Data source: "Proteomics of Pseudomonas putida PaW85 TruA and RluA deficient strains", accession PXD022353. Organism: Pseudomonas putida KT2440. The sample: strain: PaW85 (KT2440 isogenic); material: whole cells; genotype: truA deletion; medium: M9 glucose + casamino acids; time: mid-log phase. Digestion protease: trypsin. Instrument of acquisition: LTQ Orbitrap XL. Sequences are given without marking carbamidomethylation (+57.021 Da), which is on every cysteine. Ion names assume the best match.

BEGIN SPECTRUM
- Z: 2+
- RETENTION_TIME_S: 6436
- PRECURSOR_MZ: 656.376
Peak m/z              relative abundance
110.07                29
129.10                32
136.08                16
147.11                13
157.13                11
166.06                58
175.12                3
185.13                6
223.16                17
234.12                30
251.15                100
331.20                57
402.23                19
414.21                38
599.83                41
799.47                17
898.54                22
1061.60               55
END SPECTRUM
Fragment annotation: 147.11 is y1 | 331.20 is y3 | 402.23 is y4 | 799.47 is y8 | 898.54 is y9 | 1061.60 is y10 | 599.83 is y11++ | 251.15 is b2 | 414.21 is b3 | 129.10 is y1-H2O | 223.16 is a2 | 157.13 is int(LA-CO) | 185.13 is int(LA) | 110.07 is Imm-H | 136.08 is Imm-Y
Proposed sequence: IHYVGNILAPSK, probability 0.99
Modified residues: none; Chemical formula: C61H98N16O16; Species: Pseudomonas putida